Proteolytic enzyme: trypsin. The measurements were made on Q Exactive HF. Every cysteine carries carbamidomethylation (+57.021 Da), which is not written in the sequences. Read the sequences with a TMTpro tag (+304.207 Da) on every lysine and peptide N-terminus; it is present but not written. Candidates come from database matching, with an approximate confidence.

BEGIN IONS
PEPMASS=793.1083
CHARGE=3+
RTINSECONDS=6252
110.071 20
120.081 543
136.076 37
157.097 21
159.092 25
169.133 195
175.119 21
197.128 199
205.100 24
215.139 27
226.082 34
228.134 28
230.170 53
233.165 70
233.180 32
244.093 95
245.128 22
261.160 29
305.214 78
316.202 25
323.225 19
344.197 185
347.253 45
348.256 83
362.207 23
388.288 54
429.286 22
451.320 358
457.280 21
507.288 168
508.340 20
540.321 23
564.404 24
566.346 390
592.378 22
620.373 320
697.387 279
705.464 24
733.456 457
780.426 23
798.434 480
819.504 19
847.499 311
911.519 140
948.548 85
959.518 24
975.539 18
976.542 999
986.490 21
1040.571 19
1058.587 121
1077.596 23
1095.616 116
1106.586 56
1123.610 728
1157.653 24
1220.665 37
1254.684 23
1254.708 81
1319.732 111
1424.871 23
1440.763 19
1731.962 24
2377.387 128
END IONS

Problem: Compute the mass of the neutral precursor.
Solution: The calculation (m/z − 1.00728) × 3 returns 2376.303 Da.

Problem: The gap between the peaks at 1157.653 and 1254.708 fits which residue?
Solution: Subtraction gives 97.055, which matches the residue mass of proline (P) (97.053).

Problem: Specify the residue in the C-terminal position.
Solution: It is lysine (K).

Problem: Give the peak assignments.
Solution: [(451.320, "y1"), (566.346, "y2"), (697.387, "y3"), (798.434, "y4"), (911.519, "y5"), (1058.587, "y6"), (1157.653, "y7"), (1254.708, "y8"), (507.288, "b1"), (620.373, "b2"), (733.456, "b3"), (847.499, "b4"), (976.542, "b5"), (1123.610, "b6"), (1220.665, "b7"), (1319.732, "b8"), (780.426, "y4-H2O"), (1040.571, "y6-H2O"), (959.518, "b5-NH3"), (1106.586, "b6-NH3"), (592.378, "a2"), (705.464, "a3"), (819.504, "a4"), (948.548, "a5"), (1095.616, "a6"), (169.133, "internal-PV-CO"), (197.128, "internal-PV"), (215.139, "internal-IT"), (226.082, "internal-NE-H2O"), (228.134, "internal-LN"), (233.165, "internal-FI-CO"), (244.093, "internal-NE"), (245.128, "internal-FP"), (261.160, "internal-FI"), (344.197, "internal-FPV"), (362.207, "internal-FIT"), (457.280, "internal-PVFI"), (120.081, "imm. F"), (159.092, "imm. W"), (305.214, "whole tag")]

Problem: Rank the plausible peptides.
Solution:
  W[+15.9949]LLNEFPVFITMDK: 90%

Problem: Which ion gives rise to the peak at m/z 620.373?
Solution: m/z 620.373 represents b2, namely the first 2 residues (WL), charge 1+.